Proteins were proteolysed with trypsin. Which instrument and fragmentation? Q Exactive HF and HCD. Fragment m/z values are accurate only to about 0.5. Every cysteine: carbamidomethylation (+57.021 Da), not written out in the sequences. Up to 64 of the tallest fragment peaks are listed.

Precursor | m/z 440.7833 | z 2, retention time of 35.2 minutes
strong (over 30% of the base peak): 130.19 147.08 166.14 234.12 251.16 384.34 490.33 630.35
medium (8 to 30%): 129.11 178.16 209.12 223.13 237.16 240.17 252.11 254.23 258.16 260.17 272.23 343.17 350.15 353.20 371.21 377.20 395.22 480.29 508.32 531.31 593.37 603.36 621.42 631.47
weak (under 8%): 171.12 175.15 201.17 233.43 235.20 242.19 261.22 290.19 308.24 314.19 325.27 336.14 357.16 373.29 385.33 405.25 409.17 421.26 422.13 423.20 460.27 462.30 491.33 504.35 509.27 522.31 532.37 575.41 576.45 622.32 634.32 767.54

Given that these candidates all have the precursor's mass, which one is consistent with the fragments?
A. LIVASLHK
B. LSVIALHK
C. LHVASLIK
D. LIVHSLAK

Final answer: C, LHVASLIK.

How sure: 99%
Peak identities:
- b2, 251.16
- y1, 147.08
- y7^2, 384.34
- y6, 630.35
- b5-H2O, 490.33
- y1-H2O, 129.11
- a2, 223.13
- b5, 508.32
- y5, 531.31
- b3, 350.15
- y2, 260.17
- b6-H2O, 603.36
- b6, 621.42
- y6+i, 631.47
- a6, 593.37
- a5, 480.29
- y4, 460.27
- y5+i, 532.37
- b4, 421.26
- y3, 373.29
- y7, 767.54
- b5-H2O+i, 491.33
- y2-H2O, 242.19
- b5+i, 509.27